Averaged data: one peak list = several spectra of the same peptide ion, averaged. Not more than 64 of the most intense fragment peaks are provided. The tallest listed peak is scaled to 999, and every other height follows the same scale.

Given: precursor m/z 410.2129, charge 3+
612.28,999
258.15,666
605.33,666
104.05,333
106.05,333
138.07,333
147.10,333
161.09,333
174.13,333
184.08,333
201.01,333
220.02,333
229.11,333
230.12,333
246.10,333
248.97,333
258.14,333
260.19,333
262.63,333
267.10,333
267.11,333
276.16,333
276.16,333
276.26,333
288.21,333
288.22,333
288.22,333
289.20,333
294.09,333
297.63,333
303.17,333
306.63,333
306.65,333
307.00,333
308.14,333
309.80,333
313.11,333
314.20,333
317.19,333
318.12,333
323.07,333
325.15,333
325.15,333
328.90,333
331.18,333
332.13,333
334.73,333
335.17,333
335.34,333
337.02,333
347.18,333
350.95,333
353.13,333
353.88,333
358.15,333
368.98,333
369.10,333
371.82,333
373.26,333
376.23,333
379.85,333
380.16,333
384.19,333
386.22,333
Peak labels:
y2	276.16
b2	267.11
b5	612.28
b5^2	306.65
y2-18	258.14
b5-18^2	297.63
b6-18^2	347.18
imm M	104.05
Best match: HEMLTVELEK, strong, 90%
Mods: none
Formula: C53H89N13O18S
Calculated mass: 1227.6169 Da
Share of listed intensity explained: 15%
Bonds covered: 3 of 9
Residues whose order the peaks leave open: H1-E2, M3-T5, V6-L8, E9-K10

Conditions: The sample material stems from Zea mays. Note that fragmentation was by CID.